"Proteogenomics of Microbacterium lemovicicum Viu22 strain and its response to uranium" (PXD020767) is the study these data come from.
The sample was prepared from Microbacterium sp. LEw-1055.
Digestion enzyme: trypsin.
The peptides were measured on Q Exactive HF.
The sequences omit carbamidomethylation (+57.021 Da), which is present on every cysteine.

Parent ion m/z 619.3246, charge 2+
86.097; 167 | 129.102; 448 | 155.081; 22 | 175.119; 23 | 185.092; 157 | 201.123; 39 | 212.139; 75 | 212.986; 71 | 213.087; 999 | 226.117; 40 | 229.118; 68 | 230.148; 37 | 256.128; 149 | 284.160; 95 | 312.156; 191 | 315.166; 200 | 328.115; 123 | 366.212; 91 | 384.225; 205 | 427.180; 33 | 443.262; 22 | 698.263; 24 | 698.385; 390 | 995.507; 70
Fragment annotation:
ion	m/z
y3 +PQA	315.17
y4 +K	443.26
y7 +PGT	698.39
b2 +ID	229.12
a2	201.12
internal-PGT	256.13
internal-PDV	312.16
internal-DPD	328.12
internal-PGTK	384.23
internal-DPDV	427.18
imm. L/I	86.10
Match: IDPDVPGTKPQA
Posterior probability: 0.90
Modifications: none
Chemical formula: C54H88N14O19
Intensity explained: 42%
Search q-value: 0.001
Precursor neutral mass: 1236.635 Da
Order taken from the database: I1-D2, P3-V5, P6-T8, P10-A12